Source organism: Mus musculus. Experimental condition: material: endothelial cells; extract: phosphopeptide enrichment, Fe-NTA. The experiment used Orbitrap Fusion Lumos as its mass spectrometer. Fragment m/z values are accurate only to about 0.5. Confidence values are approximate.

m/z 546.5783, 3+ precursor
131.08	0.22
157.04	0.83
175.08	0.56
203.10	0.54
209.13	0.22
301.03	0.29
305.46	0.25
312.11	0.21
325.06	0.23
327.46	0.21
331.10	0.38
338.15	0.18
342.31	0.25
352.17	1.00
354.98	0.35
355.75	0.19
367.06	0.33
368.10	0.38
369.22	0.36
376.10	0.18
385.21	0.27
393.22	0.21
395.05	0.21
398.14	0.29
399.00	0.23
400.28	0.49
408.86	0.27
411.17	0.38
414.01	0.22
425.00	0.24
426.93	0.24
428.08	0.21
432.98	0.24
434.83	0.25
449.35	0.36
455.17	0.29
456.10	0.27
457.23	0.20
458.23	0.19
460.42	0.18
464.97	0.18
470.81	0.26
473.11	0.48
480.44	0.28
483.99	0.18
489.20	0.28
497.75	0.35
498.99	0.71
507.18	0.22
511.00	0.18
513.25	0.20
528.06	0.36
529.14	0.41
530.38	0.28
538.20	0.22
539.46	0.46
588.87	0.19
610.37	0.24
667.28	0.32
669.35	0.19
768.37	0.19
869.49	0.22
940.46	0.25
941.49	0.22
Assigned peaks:
| m/z | ion |
|---|---|
| 411.17 | y3 |
| 203.10 | b2 |
| 400.28 | y4-H3PO4 |
| 513.25 | y5-H3PO4 |
| 610.37 | y6-H3PO4 |
| 869.49 | y9-H3PO4 |
| 940.46 | y10-H3PO4 |
| 470.81 | y10-H3PO4++ |
| 539.46 | y11-H3PO4++ |
| 175.08 | a2 |
Top hit: SDPYHATTGPLSPS[Phospho]K, probability 0.70 / SDPYHATTGPLS[Phospho]PSK, probability 0.30
The peaks do not settle the modification site.
Protein: Gap junction alpha-1 protein (Gja1, P23242)
Location: 244-258